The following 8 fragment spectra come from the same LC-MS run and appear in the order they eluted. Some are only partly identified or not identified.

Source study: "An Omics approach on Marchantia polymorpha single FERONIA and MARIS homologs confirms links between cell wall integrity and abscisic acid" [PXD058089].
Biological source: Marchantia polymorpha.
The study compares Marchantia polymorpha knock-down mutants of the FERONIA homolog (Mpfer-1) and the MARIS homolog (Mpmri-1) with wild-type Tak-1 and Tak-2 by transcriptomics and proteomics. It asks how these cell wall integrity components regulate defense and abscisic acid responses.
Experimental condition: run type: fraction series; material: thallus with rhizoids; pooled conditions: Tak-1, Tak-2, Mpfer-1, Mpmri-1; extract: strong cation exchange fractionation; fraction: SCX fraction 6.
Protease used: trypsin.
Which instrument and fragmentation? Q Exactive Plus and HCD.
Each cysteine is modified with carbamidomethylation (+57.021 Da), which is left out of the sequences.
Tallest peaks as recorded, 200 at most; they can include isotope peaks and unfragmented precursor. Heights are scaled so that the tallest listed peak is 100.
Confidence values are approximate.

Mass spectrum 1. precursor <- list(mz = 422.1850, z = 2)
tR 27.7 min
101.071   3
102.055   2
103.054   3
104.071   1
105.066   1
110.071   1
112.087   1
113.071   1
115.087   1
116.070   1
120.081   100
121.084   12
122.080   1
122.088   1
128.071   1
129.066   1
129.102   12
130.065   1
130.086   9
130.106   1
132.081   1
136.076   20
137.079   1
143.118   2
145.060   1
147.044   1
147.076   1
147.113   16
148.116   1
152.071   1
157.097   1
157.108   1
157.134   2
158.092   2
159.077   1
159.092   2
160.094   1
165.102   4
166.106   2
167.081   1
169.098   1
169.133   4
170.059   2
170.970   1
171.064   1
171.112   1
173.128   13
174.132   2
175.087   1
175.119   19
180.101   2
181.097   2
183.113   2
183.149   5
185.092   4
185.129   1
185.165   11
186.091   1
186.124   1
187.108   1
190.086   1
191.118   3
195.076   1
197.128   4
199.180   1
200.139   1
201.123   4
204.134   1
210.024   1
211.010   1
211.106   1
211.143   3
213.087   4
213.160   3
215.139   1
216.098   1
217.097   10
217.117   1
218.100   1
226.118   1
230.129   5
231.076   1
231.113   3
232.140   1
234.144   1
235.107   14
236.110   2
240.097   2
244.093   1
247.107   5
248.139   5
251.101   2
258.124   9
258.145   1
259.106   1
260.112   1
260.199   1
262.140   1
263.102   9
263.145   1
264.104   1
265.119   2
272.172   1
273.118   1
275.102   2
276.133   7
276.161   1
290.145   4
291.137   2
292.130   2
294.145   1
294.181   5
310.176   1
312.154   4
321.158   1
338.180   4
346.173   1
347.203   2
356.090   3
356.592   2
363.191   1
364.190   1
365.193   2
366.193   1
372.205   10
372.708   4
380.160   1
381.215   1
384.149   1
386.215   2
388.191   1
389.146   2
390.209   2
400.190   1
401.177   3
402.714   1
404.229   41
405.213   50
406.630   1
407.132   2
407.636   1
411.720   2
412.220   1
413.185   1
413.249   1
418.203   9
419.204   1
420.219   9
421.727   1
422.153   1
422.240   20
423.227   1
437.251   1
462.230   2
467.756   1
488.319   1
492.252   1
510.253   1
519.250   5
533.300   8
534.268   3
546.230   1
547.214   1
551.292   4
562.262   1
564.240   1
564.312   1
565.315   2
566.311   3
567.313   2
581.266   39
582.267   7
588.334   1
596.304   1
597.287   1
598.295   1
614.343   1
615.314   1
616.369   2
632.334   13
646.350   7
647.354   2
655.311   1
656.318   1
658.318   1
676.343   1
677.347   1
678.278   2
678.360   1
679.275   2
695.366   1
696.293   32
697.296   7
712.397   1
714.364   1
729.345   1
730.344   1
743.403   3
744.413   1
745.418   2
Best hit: unknown

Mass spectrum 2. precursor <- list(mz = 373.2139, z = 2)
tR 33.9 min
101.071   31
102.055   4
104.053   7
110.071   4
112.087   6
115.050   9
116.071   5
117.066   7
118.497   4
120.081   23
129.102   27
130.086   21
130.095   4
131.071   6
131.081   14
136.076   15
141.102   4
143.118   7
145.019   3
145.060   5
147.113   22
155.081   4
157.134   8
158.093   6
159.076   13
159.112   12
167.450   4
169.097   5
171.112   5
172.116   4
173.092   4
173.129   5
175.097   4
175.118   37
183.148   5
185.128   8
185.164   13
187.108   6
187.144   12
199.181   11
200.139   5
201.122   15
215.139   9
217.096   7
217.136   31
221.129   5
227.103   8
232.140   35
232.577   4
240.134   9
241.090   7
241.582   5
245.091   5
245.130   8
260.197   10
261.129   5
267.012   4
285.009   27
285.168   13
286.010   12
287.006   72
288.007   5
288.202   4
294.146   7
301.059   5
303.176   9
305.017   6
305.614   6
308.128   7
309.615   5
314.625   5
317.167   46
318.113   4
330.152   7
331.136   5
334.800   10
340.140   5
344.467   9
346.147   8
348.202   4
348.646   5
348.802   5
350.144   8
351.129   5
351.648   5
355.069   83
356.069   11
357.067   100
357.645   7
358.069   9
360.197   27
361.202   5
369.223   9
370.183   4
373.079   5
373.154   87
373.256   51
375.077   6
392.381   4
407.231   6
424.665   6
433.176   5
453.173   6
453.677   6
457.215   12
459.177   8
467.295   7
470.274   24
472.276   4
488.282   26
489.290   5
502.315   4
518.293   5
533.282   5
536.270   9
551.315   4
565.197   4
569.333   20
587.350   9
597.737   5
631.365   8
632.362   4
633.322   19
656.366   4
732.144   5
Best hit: unassigned

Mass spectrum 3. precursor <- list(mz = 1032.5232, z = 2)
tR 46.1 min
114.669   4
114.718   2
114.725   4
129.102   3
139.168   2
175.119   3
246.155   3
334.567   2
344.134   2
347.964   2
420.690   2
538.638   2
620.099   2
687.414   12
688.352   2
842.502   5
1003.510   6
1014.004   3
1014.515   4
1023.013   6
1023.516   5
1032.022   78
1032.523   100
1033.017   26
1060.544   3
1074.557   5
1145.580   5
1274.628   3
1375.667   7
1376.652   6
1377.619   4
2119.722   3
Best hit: unassigned

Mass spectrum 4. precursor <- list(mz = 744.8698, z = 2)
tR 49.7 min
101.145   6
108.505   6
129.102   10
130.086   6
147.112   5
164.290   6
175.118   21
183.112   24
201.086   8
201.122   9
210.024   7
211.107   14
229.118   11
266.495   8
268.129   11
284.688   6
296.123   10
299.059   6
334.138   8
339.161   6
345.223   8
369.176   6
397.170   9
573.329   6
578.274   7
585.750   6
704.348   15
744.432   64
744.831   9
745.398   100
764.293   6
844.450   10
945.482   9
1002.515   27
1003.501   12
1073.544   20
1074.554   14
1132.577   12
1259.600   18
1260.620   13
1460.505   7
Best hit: unidentified

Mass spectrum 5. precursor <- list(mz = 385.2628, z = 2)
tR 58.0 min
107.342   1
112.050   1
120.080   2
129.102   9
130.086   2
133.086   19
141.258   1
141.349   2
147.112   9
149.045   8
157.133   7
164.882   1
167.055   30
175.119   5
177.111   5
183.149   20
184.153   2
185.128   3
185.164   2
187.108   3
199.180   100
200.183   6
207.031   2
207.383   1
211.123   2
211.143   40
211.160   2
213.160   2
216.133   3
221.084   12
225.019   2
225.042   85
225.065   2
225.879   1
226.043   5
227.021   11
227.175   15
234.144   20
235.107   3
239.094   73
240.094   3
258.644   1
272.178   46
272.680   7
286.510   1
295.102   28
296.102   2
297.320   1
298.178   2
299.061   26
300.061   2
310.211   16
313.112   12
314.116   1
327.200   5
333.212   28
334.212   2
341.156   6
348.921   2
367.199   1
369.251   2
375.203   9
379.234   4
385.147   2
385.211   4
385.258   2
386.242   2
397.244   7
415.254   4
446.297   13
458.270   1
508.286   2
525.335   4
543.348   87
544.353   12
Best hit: LIPLVSK
Confidence: moderate, 80%
Ions assigned:
* 199.180 = a2
* 543.348 = y5
* 272.178 = y5^2+
* 211.143 = IP internal
* 333.212 = y3
* 234.144 = y2
* 183.149 = IP-28 internal
* 310.211 = PLV internal
* 227.175 = b2
* 446.297 = y4
* 544.353 = y5 M+1
* 147.112 = y1
* 129.102 = y1-18
* 272.680 = y5^2+ M+1
* 397.244 = PLVS internal
* 200.183 = a2 M+1
* 525.335 = y5-18
* 216.133 = y2-18
* 187.108 = VS internal
* 385.258 = precursor^2+
* 130.086 = y1-17
* 185.164 = LV-28 internal
* 334.212 = y3 M+1
* 213.160 = LV internal
* 184.153 = IP-28 internal M+1

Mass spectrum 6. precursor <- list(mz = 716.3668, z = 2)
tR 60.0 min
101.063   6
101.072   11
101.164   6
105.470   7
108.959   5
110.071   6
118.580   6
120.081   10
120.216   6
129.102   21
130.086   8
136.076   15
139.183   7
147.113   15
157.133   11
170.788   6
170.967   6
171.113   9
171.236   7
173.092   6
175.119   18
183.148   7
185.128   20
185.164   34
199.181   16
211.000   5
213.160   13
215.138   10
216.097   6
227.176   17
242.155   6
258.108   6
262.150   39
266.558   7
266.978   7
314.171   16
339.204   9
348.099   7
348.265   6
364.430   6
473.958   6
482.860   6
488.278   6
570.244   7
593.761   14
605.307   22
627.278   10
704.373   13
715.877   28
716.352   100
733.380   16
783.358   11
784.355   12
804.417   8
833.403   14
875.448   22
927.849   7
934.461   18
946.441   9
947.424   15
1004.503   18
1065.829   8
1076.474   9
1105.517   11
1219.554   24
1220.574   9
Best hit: LVNGNTEVGIEMR
Confidence: very strong, 98%
Ions assigned:
* 185.164 = a2
* 1219.554 = y11
* 605.307 = y5
* 175.119 = y1
* 934.461 = y8
* 833.403 = y7
* 213.160 = b2
* 704.373 = y6
* 1105.517 = y10

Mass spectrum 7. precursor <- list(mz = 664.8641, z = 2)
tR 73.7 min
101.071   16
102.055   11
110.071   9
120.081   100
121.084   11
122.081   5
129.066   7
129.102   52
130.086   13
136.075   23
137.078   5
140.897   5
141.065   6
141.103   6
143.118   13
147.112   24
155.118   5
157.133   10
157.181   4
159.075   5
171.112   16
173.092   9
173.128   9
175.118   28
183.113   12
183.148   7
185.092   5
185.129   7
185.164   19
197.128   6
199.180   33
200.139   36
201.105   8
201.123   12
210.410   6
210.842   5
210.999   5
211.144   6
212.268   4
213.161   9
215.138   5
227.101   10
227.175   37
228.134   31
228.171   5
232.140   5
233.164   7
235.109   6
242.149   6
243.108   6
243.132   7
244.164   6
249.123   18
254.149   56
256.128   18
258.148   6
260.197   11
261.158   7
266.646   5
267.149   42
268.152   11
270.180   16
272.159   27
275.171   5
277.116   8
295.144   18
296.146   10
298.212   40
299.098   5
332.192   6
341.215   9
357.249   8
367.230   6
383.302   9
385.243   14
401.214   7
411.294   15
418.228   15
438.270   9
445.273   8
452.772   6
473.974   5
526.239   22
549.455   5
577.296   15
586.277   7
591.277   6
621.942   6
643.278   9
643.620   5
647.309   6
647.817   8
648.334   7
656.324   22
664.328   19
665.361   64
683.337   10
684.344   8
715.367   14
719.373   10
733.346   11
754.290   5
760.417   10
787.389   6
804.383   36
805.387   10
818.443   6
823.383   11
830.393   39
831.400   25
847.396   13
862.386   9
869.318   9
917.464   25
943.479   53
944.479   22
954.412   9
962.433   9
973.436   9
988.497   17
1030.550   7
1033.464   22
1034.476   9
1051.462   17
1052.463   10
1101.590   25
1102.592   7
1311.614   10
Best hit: NLINNSLDLANK
Confidence: strong, 90%
Ions assigned:
* 129.102 = y1-18
* 200.139 = a2
* 228.134 = b2
* 1101.590 = y10
* 147.112 = y1
* 656.324 = b6
* 988.497 = y9
* 130.086 = y1-17
* 760.417 = y7
* 341.215 = b3
* 445.273 = y4
* 261.158 = y2
* 1102.592 = y10 M+1
* 332.192 = y3

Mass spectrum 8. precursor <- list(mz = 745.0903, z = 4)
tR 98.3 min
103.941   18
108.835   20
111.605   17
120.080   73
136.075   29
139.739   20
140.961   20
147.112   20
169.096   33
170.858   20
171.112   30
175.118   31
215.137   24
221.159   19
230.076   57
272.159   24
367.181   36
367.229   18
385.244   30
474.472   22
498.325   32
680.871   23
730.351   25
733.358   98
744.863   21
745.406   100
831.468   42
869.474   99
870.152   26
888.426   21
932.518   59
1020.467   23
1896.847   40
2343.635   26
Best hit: unidentified